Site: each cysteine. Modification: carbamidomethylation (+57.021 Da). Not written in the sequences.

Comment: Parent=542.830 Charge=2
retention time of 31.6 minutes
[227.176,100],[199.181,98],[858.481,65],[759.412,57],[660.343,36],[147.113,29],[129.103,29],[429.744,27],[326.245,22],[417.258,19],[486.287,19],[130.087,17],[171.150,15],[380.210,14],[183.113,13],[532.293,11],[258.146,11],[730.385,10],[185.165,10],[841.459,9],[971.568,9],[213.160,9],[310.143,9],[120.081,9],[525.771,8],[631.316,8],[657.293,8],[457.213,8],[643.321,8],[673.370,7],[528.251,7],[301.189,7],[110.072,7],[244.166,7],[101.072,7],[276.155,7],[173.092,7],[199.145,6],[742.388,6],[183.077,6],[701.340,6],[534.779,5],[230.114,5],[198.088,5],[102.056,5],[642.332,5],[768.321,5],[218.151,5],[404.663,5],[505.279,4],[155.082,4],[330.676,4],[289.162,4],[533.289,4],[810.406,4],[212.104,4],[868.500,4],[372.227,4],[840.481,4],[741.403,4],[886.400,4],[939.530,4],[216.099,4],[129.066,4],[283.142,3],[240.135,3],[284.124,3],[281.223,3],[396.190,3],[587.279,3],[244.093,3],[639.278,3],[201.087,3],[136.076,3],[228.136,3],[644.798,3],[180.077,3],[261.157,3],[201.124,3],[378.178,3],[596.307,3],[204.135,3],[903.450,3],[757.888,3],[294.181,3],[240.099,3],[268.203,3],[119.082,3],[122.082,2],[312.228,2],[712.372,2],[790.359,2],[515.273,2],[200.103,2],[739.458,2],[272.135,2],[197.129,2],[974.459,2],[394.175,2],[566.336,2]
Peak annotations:
101.072,imm(Q)
129.103,y_1-H2O
130.087,y_1-NH3
147.113,y_1
171.150,internal VV-CO
185.165,internal LV-CO
199.145,internal VV
199.181,a_2
213.160,internal LV
216.099,internal QD-CO
227.176,b_2
228.136,internal VQ
244.093,internal QD
261.157,y_2
272.135,internal DR
312.228,internal LVV
326.245,b_3
330.676,y_5(2+)
380.210,y_6(2+)
417.258,y_3
429.744,y_7(2+)
486.287,y_8(2+)
642.332,y_5-H2O
643.321,y_5-NH3
660.343,y_5
741.403,y_6-H2O
742.388,y_6-NH3
759.412,y_6
841.459,y_7-NH3
858.481,y_7
971.568,y_8
Top hit: ILVVQDRNK
Confidence: confident, 99%
Lower-ranked matches: nothing close
Mods: none
Elemental formula: C47H85N15O14
Monoisotopic mass: 1083.6400 Da
Share of listed intensity explained: 67%
Cleavages seen: 7 of 8
From protein: Nucleoside diphosphate-linked moiety X motif 6 (NUDT6, P53370)
Location: 158-166
Taxon: Homo sapiens
Observed mass: 1083.645 Da

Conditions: Sample organism: Homo sapiens. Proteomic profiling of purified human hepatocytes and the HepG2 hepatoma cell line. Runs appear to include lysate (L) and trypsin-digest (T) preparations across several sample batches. Sample conditions: method: Q Exactive, LC-MS/MS. Cleavage enzyme: trypsin. Ions fragmented via HCD.